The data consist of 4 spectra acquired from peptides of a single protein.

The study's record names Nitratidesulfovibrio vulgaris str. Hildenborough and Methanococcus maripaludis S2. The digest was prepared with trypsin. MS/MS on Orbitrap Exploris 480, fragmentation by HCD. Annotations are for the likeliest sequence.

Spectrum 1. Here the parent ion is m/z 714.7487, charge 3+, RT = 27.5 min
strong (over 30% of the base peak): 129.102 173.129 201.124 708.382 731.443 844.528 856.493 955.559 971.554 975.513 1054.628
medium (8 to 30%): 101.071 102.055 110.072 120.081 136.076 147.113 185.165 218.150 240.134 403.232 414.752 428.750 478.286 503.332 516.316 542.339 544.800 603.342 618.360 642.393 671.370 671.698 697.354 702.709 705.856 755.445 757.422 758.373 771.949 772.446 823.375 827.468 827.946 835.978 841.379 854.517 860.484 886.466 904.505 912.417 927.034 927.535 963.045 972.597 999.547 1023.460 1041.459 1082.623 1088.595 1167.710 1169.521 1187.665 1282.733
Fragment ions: {"y(2) +KA": 218.150, "y(4) +NA": 403.232, "y(5) +I": 516.316, "y(7) +SK": 731.443, "y(8) +E": 860.484, "y(9) +D": 975.513, "y(10) +I": 1088.595, "y(10)²⁺": 544.800, "y(11) +V": 1187.665, "y(18)²⁺": 971.554, "b(2) +TV": 201.124, "b(6)": 642.393, "b(7) +D": 757.422, "b(8) +V": 856.493, "b(8)²⁺": 428.750, "b(9) +V": 955.559, "b(9)²⁺": 478.286, "b(10) +V": 1054.628, "b(11) +I": 1167.710, "b(12) +D": 1282.733, "b(18)²⁺": 963.045, "a(2)": 173.129, "immonium E": 102.055}
Matches:
* TVTAIRDVVVIDESKINAKA 0.99
Likely also present: EGFHQLEAEQKILDRISK [z=3] - y(1) 147.113, y(4) 503.332, y(5) 618.360, y(7) 844.528, b(8) 912.417, b(9) 1041.459, b(10) 1169.521

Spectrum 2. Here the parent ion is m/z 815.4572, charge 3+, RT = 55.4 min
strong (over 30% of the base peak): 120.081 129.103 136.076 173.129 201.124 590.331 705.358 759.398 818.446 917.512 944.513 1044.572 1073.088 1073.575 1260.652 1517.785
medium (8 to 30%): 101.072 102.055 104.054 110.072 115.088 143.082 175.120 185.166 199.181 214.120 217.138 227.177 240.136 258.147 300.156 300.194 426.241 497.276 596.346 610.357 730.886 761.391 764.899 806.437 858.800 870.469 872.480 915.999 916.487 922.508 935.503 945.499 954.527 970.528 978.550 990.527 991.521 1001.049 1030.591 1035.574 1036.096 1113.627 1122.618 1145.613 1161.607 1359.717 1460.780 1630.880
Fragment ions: {"y(1) +R": 175.120, "y(5)": 590.331, "y(6) +D": 705.358, "y(7) +I": 818.446, "y(8) +V": 917.512, "y(9) +I": 1030.591, "y(10) +D": 1145.613, "y(11) +D": 1260.652, "y(12) +V": 1359.717, "y(13) +T": 1460.780, "y(13)²⁺": 730.886, "y(14) +G": 1517.785, "y(14)²⁺": 759.398, "y(15) +I": 1630.880, "y(16)²⁺ +I": 872.480, "y(17)²⁺ +S": 915.999, "y(18)²⁺ +G": 944.513, "y(19)²⁺ +L": 1001.049, "y(20)²⁺ +S": 1044.572, "y(21)²⁺ +G": 1073.088, "y(22)²⁺ +V": 1122.618, "b(2) +SI": 201.124, "b(3) +V": 300.194, "y(18)-H2O²⁺": 935.503, "y(20)-H2O²⁺": 1035.574, "b(5)-H2O": 426.241, "b(7)-H2O": 596.346, "a(2)": 173.129, "internal-II-CO": 199.181, "internal-II": 227.177, "internal-EK-H2O": 240.136, "internal-EK": 258.147, "immonium E": 102.055}
Matches:
* SIVGSLGSIIGTVDDIVIDEKTGR 0.90

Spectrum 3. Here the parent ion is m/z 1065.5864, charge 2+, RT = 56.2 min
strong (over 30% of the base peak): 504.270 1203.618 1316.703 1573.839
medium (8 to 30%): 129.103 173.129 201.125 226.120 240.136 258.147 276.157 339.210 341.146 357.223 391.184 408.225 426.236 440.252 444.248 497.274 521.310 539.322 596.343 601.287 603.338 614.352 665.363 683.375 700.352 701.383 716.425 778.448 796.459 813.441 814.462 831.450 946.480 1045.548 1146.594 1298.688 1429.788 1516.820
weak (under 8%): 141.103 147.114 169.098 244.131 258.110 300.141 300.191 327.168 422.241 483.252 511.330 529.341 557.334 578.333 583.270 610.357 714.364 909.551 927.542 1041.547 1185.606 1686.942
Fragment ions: {"y(1) +K": 147.114, "y(2) +E": 276.157, "y(3) +D": 391.184, "y(4) +I": 504.270, "y(5) +V": 603.338, "y(6) +I": 716.425, "y(7) +D": 831.450, "y(8) +D": 946.480, "y(9) +V": 1045.548, "y(10) +T": 1146.594, "y(11) +G": 1203.618, "y(12) +I": 1316.703, "y(13) +I": 1429.788, "y(14) +S": 1516.820, "y(15) +G": 1573.839, "b(2) +SI": 201.125, "b(3) +V": 300.191, "b(5) +GS": 444.248, "b(6) +L": 557.334, "b(7) +G": 614.352, "b(8) +S": 701.383, "y(1)-H2O": 129.103, "y(2)-H2O": 258.147, "y(7)-H2O": 813.441, "y(11)-H2O": 1185.606, "y(12)-H2O": 1298.688, "b(5)-H2O": 426.236, "b(6)-H2O": 539.322, "b(7)-H2O": 596.343, "b(8)-H2O": 683.375, "b(9)-H2O": 796.459, "b(10)-H2O": 909.551, "a(2)": 173.129, "a(6)": 529.341, "internal-VGS-H2O": 226.120, "internal-VGS": 244.131}
Matches:
* SIVGSLGSIIGTVDDIVIDEK 0.99

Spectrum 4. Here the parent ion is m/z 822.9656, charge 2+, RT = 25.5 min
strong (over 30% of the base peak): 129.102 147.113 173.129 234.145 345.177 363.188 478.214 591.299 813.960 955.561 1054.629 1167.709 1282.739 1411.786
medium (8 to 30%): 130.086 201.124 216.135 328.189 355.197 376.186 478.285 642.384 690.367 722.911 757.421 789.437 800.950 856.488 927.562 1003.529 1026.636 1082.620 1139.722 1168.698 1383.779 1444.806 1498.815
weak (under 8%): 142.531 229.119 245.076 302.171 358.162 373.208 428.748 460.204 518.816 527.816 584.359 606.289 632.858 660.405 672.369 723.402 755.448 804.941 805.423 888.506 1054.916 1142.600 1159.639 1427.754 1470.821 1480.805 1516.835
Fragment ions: {"y(1) +K": 147.113, "y(2) +S": 234.145, "y(3) +E": 363.188, "y(4) +D": 478.214, "y(5) +I": 591.299, "y(6) +V": 690.367, "y(7) +V": 789.437, "y(8) +V": 888.506, "y(9) +D": 1003.529, "y(10) +R": 1159.639, "y(13) +TAI": 1444.806, "y(13)²⁺": 722.911, "b(2) +TV": 201.124, "b(3) +T": 302.171, "b(4) +A": 373.208, "b(7) +IRD": 757.421, "b(8) +V": 856.488, "b(8)²⁺": 428.748, "b(9) +V": 955.561, "b(9)²⁺": 478.285, "b(10) +V": 1054.629, "b(10)²⁺": 527.816, "b(11) +I": 1167.709, "b(11)²⁺": 584.359, "b(12) +D": 1282.739, "b(13) +E": 1411.786, "b(14) +S": 1498.815, "y(1)-H2O": 129.102, "y(1)-NH3": 130.086, "y(2)-H2O": 216.135, "y(3)-H2O": 345.177, "y(4)-H2O": 460.204, "y(10)-NH3": 1142.600, "b(4)-H2O": 355.197, "b(10)-H2O²⁺": 518.816, "b(14)-H2O": 1480.805, "a(2)": 173.129, "a(9)": 927.562, "a(10)": 1026.636, "a(11)": 1139.722, "a(13)": 1383.779, "a(14)": 1470.821, "precursor-H2O²⁺": 813.960, "internal-ID": 229.119, "internal-DE": 245.076, "internal-VID": 328.189, "internal-IDE": 358.162}
Matches:
* TVTAIRDVVVIDESK 0.99

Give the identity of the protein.
PRC-barrel domain-containing protein (MMP0916, Q6LYS2, Methanococcus maripaludis).

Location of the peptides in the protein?
SIVGSLGSIIGTVDDIVIDEK (12-32), SIVGSLGSIIGTVDDIVIDEKTGR (12-35), TVTAIRDVVVIDESK (63-77), TVTAIRDVVVIDESKINAKA (63-82).

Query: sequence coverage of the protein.
They cover 54% of the protein, 44 of its 82 residues.